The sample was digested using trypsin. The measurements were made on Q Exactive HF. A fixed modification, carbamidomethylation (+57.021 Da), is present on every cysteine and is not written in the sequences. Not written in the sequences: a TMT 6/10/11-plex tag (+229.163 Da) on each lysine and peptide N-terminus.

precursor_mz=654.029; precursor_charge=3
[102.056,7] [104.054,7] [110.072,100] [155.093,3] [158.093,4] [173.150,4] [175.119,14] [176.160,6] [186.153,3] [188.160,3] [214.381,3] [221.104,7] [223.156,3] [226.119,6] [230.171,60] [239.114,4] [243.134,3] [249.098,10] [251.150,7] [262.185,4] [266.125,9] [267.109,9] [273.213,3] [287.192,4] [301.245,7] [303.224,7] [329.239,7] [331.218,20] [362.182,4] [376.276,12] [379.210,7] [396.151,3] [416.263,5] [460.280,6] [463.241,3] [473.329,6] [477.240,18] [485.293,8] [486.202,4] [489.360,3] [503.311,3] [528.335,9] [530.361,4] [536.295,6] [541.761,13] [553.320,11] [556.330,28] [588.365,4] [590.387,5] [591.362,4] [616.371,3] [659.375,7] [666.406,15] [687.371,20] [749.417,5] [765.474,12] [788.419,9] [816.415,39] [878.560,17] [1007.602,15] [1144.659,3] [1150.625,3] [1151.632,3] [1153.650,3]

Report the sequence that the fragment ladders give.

Since the precursor at m/z 654.029 has charge 3+, its neutral mass is 1959.065 Da.

y ladder (C-terminus first), start = water + proton (19.018):
y1 175.119: +156.101 = R
y3 416.263: +241.144 = possibly L/I + Q
y4 553.320: +137.057 = H
y5 666.406: +113.086 = L/I
y6 765.474: +99.068 = V
y7 878.560: +113.086 = L/I
y8 1007.602: +129.042 = E
y9 1144.659: +137.057 = H
How far from the last y ion to MH+? 815.41 = residues not identified by this step

b series, read from the N-terminus, beginning at a proton (1.007):
b1 331.218: +330.211 = T with the terminal +229.16
b3 485.293: +154.075 = possibly G + P
b4 556.330: +71.037 = A
b5 687.371: +131.041 = M
b6 816.415: +129.044 = E

These steps get as far as T{154.075}AMEHELVLH{241.144}R, leaving the gaps open. Each L may be isoleucine.

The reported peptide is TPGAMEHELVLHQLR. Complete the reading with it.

PG accounts for the 154.075 gap (calc. 154.074).
QL accounts for the 241.144 gap (calc. 241.143).
Peptide mass: 1959.056 Da (calculated).

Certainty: firm, 99%
Ions assigned:
102.056: immonium E
104.054: immonium M
110.072: immonium H
158.093: y1-NH3
175.119: y1
223.156: int(LH-CO)
226.119: int(PGA)
230.171: intact tag
239.114: int(EH-CO)
243.134: int(EL)
249.098: int(EH-H2O)
251.150: int(LH)
266.125: int(HQ)
267.109: int(EH)
303.224: a1
331.218: b1
379.210: int(LHQ)
396.151: int(EHE)
416.263: y3
477.240: b7++
485.293: b3
486.202: int(PGAME)
528.335: a4
536.295: y4-NH3
541.761: b8++
553.320: y4
556.330: b4
659.375: a5
666.406: y5
687.371: b5
765.474: y6
788.419: a6
816.415: b6
878.560: y7
1007.602: y8
1144.659: y9